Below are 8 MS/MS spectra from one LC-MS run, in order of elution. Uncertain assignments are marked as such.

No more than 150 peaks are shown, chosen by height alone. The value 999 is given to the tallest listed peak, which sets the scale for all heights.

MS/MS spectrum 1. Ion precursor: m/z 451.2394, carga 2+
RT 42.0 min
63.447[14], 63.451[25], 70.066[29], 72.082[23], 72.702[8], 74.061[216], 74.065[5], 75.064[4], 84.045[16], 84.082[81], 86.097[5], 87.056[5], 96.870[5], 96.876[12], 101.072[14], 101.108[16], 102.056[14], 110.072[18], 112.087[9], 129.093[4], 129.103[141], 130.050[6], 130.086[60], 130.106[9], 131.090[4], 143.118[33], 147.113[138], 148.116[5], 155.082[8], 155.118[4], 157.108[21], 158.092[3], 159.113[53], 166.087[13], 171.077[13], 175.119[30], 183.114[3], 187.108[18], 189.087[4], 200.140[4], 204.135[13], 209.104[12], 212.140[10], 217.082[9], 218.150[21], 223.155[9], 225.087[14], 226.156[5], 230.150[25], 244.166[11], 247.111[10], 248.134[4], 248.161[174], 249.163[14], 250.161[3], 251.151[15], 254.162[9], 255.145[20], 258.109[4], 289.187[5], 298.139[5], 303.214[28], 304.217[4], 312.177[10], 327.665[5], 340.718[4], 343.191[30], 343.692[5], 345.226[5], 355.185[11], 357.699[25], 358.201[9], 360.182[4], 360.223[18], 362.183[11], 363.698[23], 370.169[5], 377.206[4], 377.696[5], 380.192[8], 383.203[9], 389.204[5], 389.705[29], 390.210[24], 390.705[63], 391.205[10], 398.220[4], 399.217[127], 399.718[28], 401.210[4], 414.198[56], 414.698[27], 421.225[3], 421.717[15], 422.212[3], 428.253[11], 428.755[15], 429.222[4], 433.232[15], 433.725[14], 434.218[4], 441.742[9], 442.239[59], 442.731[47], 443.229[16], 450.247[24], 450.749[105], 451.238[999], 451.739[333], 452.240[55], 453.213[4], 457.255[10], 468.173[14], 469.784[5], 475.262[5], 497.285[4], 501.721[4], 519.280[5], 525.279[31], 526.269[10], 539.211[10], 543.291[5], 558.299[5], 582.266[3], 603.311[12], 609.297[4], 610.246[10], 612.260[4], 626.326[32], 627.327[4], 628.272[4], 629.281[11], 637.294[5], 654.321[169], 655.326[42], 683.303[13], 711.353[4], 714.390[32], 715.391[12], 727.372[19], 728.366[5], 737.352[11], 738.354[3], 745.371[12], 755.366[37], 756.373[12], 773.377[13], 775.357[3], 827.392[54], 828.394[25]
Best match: RPEAAETK
Match probability: 0.99
Elemental formula: C37H64N12O14; Monoisotopic mass: 900.4665 Da; Share of listed intensity explained: 64%
Identified fragments:
70.066 → imm(P)
74.061 → imm(T)
75.064 → imm(T) M+1
84.045 → imm(E-H2O)
84.082 → imm(K-NH3)
101.108 → imm(K)
102.056 → imm(E)
112.087 → imm(R-NH3)
129.103 → y1-H2O
130.086 → y1-NH3
130.106 → y1-H2O M+1
131.090 → y1-NH3 M+1
147.113 → y1
148.116 → y1 M+1
230.150 → y2-H2O
248.161 → y2
249.163 → y2 M+1
254.162 → b2
298.139 → PEA internal
327.665 → b6++
360.182 → y3-NH3
377.206 → y3
383.203 → b3
442.239 → p-H2O++
442.731 → p-NH3++
443.229 → p-NH3++ M+1
451.238 → p++
451.739 → p++ M+1
452.240 → p++ M+2
497.285 → a5
519.280 → y5
525.279 → b5
626.326 → a6
627.327 → a6 M+1
637.294 → b6-NH3
654.321 → b6
655.326 → b6 M+1
727.372 → a7
737.352 → b7-H2O
738.354 → b7-H2O M+1
745.371 → y7
755.366 → b7
756.373 → b7 M+1

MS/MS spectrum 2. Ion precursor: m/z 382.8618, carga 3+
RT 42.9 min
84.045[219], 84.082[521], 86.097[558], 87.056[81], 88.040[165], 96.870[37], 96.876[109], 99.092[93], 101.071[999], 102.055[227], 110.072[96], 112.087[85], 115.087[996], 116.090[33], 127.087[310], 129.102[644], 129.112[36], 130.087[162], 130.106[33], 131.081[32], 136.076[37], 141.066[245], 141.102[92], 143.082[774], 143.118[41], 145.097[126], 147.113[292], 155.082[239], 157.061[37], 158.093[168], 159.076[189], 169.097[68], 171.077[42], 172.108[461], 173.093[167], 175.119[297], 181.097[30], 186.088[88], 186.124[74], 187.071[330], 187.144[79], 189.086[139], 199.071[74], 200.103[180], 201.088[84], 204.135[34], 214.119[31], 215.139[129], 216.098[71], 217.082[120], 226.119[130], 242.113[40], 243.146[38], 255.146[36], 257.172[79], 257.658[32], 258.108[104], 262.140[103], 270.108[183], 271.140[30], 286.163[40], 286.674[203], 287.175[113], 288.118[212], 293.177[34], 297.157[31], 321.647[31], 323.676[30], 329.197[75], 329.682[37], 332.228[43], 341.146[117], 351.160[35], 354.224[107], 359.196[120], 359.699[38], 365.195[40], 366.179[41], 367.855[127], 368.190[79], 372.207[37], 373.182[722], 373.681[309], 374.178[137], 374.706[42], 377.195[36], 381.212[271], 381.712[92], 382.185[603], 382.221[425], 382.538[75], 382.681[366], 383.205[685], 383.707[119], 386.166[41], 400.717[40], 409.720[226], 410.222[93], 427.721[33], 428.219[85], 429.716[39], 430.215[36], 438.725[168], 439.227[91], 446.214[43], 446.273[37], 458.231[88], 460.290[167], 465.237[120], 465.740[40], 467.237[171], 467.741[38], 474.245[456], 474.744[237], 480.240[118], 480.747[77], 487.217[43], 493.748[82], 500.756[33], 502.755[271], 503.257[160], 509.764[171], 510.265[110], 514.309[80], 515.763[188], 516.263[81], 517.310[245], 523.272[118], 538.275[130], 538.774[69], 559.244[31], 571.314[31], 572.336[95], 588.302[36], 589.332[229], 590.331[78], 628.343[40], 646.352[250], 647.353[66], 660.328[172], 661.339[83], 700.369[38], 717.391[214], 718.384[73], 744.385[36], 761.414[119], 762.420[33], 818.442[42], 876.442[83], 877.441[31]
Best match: AAADTAEANK(cam)K
Match probability: 0.75
Lower-ranked matches: another sequence or form - 0.25
Identified fragments:
84.045 → imm(E-H2O)
84.082 → imm(K-NH3)
87.056 → imm(N)
88.040 → imm(D)
102.055 → imm(E)
115.087 → a2
116.090 → a2 M+1
129.102 → y1-H2O
130.087 → y1-NH3
130.106 → y1-H2O M+1
143.082 → b2
147.113 → y1
186.124 → a3
214.119 → b3
258.108 → AAD internal
270.108 → ADT-H2O internal
288.118 → ADT internal
323.676 → y5++
332.228 → y2
359.196 → y6++
359.699 → y6++ M+1
377.195 → p-NH3+++
386.166 → AEAN internal
400.717 → y7-H2O++
409.720 → y7++
410.222 → y7++ M+1
446.273 → y3
458.231 → y8-H2O++
467.237 → y8++
467.741 → y8++ M+1
493.748 → y9-H2O++
502.755 → y9++
503.257 → y9++ M+1
517.310 → y4
538.275 → y10++
538.774 → y10++ M+1
628.343 → y5-H2O
646.352 → y5
647.353 → y5 M+1
700.369 → y6-NH3
717.391 → y6
818.442 → y7

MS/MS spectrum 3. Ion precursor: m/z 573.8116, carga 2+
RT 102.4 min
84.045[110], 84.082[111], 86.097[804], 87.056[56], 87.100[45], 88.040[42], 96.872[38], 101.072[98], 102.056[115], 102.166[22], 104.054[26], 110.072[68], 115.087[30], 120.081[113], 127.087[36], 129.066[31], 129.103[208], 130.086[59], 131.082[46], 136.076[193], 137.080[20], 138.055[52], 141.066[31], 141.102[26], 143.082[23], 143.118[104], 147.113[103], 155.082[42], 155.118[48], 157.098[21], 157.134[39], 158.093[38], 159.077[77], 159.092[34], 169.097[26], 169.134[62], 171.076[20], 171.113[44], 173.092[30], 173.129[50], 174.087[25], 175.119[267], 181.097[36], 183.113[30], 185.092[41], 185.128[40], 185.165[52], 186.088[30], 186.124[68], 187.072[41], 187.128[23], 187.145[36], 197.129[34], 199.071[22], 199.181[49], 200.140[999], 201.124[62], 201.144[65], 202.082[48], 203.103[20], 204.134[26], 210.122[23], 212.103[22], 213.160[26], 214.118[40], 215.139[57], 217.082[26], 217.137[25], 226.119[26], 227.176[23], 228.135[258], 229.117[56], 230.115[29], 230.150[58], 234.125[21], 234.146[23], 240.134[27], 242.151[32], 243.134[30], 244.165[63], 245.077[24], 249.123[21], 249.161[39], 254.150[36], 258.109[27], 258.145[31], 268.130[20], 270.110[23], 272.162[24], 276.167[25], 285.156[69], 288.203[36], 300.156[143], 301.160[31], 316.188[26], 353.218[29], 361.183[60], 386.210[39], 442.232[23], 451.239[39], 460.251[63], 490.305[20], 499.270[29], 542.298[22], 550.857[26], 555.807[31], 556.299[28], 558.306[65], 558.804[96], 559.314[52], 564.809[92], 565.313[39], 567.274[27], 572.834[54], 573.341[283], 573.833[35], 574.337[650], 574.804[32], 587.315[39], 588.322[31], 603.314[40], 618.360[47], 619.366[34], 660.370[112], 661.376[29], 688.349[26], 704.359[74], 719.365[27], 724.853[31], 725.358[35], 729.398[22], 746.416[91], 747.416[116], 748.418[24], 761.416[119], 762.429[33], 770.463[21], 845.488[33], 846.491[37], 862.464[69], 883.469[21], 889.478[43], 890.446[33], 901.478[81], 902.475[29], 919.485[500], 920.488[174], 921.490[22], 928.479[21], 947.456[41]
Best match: (cam)-GLGTTSLVADR
Match probability: 0.60
Lower-ranked matches: another sequence or form - 0.40
Identified fragments:
86.097 → imm(L/I)
87.056 → a1
87.100 → imm(L/I) M+1
88.040 → imm(D)
131.082 → GT-CO internal
141.066 → GT-H2O internal
143.118 → LG-CO internal
158.093 → y1-NH3
159.077 → GT internal
171.113 → LG internal
173.129 → SL-CO internal
175.119 → y1
183.113 → SL-H2O internal
185.092 → TT-H2O internal
185.165 → LV-CO internal
187.072 → AD internal
200.140 → a2
201.124 → SL internal
201.144 → a2 M+1
203.103 → TT internal
210.122 → b2-H2O
213.160 → LV internal
228.135 → b2
254.150 → LGT-H2O internal
272.162 → LGT internal
285.156 → b3
361.183 → y3
451.239 → y9-H2O++
460.251 → y4
564.809 → p-H2O++
565.313 → p-H2O++ M+1
660.370 → y6
661.376 → y6 M+1
761.416 → y7
862.464 → y8
901.478 → y9-H2O
902.475 → y9-H2O M+1
919.485 → y9
920.488 → y9 M+1
921.490 → y9 M+2

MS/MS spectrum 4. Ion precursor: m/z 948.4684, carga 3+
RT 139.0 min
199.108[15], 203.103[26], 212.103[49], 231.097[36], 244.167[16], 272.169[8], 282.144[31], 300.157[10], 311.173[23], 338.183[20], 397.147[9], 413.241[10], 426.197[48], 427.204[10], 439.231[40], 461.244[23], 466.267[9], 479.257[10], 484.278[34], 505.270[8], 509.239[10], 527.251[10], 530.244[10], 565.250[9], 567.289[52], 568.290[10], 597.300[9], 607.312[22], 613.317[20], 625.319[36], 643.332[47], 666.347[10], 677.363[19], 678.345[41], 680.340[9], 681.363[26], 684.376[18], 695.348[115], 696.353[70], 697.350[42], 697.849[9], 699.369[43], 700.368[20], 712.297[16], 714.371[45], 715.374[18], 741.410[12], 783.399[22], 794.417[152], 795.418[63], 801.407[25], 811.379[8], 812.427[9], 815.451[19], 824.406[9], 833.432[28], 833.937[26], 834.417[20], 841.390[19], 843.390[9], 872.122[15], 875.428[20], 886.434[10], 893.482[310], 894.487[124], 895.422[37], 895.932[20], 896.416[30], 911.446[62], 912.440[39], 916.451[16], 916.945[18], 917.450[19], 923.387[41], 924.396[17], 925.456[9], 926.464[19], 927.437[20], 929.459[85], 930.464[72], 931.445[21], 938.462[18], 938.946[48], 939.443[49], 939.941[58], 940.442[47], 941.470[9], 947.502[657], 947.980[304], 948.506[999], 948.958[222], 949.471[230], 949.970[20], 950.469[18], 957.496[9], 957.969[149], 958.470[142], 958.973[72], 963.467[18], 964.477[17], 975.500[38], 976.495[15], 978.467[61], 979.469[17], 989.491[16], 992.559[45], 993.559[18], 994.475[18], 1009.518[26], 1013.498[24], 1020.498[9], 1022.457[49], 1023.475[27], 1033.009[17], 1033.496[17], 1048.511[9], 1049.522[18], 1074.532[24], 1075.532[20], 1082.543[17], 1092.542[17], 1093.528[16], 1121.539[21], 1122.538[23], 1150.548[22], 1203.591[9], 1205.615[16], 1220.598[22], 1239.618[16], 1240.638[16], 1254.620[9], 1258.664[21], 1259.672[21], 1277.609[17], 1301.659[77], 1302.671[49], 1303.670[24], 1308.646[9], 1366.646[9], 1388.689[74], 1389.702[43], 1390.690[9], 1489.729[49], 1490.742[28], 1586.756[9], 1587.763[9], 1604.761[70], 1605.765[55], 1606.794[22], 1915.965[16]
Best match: TEPTTLASQPNVDTSHAAEVVQQTYR
Match probability: 0.75
Lower-ranked matches: another sequence or form - 0.25
Identified fragments:
199.108 → PT internal
203.103 → a2
212.103 → PN internal
231.097 → b2
300.157 → a3
311.173 → PNV internal
338.183 → y2
413.241 → PTTL internal
426.197 → PNVD internal
427.204 → PNVD internal M+1
439.231 → y3
484.278 → PTTLA internal
530.244 → b5
567.289 → y4
568.290 → y4 M+1
625.319 → b6-H2O
643.332 → b6
695.348 → y5
696.353 → y5 M+1
697.350 → y5 M+2
714.371 → b7
715.374 → b7 M+1
783.399 → b8-H2O
794.417 → y6
795.418 → y6 M+1
801.407 → b8
893.482 → y7
894.487 → y7 M+1
911.446 → b18++
929.459 → b9
930.464 → b9 M+1
957.969 → y17++
958.470 → y17++ M+1
958.973 → y17++ M+2
1013.498 → y18-NH3++
1122.538 → b11-H2O
1239.618 → b12
1301.659 → y11
1302.671 → y11 M+1
1303.670 → y11 M+2
1388.689 → y12
1389.702 → y12 M+1
1489.729 → y13
1490.742 → y13 M+1
1586.756 → y14-H2O
1587.763 → y14-H2O M+1
1604.761 → y14
1605.765 → y14 M+1

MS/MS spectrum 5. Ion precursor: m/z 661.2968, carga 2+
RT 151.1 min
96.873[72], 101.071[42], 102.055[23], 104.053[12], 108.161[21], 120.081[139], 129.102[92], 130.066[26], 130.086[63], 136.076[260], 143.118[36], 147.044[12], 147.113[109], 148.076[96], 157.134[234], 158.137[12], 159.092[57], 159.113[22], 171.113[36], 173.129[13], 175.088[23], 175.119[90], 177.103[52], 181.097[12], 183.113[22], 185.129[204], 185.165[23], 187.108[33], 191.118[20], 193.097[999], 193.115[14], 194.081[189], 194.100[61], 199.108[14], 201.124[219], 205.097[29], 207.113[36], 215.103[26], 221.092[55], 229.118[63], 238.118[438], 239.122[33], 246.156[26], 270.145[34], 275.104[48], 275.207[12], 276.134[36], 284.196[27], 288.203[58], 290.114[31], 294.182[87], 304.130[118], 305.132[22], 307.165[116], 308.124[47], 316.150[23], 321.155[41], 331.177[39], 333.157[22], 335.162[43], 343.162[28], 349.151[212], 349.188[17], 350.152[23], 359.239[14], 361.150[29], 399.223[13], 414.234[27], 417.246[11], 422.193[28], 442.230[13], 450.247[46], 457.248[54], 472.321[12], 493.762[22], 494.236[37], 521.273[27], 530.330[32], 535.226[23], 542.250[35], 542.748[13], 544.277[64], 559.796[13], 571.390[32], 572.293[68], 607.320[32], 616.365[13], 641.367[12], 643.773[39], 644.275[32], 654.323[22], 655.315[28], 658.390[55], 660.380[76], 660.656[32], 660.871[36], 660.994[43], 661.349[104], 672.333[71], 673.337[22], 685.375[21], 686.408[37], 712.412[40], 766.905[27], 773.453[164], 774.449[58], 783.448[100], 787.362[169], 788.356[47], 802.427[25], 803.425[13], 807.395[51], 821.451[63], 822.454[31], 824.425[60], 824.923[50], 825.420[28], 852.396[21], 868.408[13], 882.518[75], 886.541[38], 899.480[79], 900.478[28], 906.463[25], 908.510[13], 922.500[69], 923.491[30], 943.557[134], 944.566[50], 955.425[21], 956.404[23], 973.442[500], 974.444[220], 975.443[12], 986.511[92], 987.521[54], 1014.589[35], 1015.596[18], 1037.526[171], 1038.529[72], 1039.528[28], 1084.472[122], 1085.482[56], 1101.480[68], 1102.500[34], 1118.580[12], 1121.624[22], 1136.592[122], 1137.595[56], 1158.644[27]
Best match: (cam)-YQWDQSYFK
Match probability: 0.85
Lower-ranked matches: another sequence or form - 0.15
Elemental formula: C63H80N14O18; Monoisotopic mass: 1320.5775 Da; Share of listed intensity explained: 38%
Identified fragments:
101.071 → imm(Q)
120.081 → imm(F)
129.102 → y1-H2O
130.086 → y1-NH3
136.076 → imm(Y)
147.113 → y1
159.092 → imm(W)
193.097 → a1
194.100 → a1 M+1
221.092 → b1
294.182 → y2
321.155 → a2
349.151 → b2
350.152 → b2 M+1
457.248 → y3
535.226 → b3
542.250 → y8-H2O++
542.748 → y8-H2O++ M+1
544.277 → y4
654.323 → y5-H2O
655.315 → y5-NH3
672.333 → y5
673.337 → y5 M+1
787.362 → y6
955.425 → y7-H2O
973.442 → y7
974.444 → y7 M+1
975.443 → y7 M+2
1084.472 → y8-NH3
1085.482 → y8-NH3 M+1

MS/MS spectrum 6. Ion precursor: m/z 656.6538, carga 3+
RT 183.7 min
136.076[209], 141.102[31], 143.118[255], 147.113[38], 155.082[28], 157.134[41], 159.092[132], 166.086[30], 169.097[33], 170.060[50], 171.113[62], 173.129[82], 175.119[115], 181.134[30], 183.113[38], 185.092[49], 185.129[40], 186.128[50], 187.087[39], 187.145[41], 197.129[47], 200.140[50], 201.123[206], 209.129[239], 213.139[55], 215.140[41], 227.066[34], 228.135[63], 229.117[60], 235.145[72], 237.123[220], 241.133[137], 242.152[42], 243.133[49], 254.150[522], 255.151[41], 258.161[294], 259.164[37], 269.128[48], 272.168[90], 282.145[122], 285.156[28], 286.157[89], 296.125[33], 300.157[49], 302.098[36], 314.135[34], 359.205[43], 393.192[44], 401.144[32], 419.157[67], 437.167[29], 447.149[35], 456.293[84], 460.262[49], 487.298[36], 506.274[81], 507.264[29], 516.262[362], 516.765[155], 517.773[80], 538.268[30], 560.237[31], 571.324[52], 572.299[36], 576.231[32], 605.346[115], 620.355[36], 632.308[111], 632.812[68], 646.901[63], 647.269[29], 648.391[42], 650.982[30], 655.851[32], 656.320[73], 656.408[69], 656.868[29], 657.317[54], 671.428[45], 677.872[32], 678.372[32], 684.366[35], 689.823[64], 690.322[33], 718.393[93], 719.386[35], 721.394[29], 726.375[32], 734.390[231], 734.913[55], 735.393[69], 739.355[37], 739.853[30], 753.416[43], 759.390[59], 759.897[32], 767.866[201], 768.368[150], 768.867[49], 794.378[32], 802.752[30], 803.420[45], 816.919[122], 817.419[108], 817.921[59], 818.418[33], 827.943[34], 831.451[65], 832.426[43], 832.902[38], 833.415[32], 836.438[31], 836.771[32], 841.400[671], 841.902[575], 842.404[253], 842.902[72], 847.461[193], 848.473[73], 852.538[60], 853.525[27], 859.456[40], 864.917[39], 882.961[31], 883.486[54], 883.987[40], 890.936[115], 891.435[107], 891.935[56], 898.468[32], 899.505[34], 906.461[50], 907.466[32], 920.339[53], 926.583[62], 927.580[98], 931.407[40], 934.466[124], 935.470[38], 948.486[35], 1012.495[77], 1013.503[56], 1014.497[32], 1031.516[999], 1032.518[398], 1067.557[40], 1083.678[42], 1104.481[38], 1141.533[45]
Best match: WVFGVDNDDRDGLFVGR with an M+1 precursor
Match probability: 0.99
Elemental formula: C88H127N25O27; Monoisotopic mass: 1965.9333 Da; Share of listed intensity explained: 26%
Identified fragments:
159.092 → imm(W)
175.119 → y1
258.161 → a2
259.164 → a2 M+1
286.157 → b2
460.262 → y8++
632.308 → y11++
632.812 → y11++ M+1
648.391 → y6
656.320 → p+++
689.823 → y12++
690.322 → y12++ M+1
739.355 → y13++
739.853 → y13++ M+1
767.866 → y14++
768.368 → y14++ M+1
768.867 → y14++ M+2
841.400 → y15++
841.902 → y15++ M+1
842.404 → y15++ M+2
842.902 → y15++ M+3
890.936 → y16++
891.435 → y16++ M+1
891.935 → y16++ M+2

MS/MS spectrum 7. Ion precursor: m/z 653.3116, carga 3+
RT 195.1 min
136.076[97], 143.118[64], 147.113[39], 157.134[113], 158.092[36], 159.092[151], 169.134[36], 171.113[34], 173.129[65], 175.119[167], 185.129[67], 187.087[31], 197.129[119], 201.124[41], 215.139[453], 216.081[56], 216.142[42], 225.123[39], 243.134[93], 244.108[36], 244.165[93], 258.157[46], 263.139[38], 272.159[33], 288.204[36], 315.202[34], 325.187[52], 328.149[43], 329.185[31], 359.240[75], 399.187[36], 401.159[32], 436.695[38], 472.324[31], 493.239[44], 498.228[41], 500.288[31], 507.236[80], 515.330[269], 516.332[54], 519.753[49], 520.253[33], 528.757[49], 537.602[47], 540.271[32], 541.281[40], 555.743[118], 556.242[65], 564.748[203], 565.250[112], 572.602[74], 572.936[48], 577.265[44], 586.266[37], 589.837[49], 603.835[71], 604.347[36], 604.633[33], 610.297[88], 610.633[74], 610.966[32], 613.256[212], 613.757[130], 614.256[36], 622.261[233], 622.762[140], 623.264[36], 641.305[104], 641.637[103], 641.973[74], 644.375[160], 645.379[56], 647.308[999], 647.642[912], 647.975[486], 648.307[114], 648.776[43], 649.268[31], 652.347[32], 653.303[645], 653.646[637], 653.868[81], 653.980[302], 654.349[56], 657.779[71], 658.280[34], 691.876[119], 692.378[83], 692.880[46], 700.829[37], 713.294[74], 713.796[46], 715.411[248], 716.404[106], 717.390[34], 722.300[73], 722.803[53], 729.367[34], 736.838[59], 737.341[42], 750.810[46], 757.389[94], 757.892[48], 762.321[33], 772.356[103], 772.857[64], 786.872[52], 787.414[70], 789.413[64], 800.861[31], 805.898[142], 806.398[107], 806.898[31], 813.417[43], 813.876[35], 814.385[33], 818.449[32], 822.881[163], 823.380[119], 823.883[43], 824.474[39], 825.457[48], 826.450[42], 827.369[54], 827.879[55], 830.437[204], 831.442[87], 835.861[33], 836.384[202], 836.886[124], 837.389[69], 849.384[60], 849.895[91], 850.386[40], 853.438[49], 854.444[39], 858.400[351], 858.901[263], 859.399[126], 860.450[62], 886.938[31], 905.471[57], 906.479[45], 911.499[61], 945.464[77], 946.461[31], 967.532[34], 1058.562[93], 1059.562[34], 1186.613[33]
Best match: unknown

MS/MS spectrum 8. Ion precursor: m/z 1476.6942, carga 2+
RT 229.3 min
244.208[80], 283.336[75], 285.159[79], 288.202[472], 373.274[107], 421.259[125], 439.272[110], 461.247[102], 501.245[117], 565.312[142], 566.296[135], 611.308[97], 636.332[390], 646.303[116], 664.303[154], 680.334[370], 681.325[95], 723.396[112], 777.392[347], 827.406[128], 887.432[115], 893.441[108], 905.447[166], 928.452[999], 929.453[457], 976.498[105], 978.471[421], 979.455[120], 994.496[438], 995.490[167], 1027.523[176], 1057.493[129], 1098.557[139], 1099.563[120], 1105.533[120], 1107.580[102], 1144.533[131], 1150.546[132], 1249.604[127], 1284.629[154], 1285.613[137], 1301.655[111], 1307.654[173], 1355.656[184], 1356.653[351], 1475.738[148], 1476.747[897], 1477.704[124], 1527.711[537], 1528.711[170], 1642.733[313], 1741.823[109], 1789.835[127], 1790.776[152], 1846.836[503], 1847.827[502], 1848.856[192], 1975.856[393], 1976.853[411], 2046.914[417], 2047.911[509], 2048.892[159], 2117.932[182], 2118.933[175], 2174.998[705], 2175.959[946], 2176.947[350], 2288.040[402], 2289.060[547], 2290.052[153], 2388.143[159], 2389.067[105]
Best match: GYSAWVLGAAEGFDGDAGEAVTFNYDLR with an M+1 precursor
Match probability: 0.90
Elemental formula: C133H187N33O44; Monoisotopic mass: 2950.3410 Da; Share of listed intensity explained: 61%
Identified fragments:
288.202 → y2
566.296 → y4
646.303 → b6-H2O
664.303 → b6
680.334 → y5
777.392 → b7
827.406 → y6
887.432 → b9-H2O
905.447 → b9
928.452 → y7
929.453 → y7 M+1
976.498 → b10
1027.523 → y8
1098.557 → y9
1099.563 → y9 M+1
1105.533 → b11
1144.533 → y22++
1284.629 → y11
1355.656 → y12
1356.653 → y12 M+1
1527.711 → y14
1528.711 → y14 M+1
1642.733 → y15
1789.835 → y16
1846.836 → y17
1847.827 → y17 M+1
1975.856 → y18
1976.853 → y18 M+1
2046.914 → y19
2047.911 → y19 M+1
2117.932 → y20
2118.933 → y20 M+1
2174.998 → y21
2288.040 → y22
2289.060 → y22 M+1
2290.052 → y22 M+2

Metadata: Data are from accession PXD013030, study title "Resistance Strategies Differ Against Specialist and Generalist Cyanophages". Digested with trypsin. The fragmentation method was HCD, and the measurements were made on Q Exactive.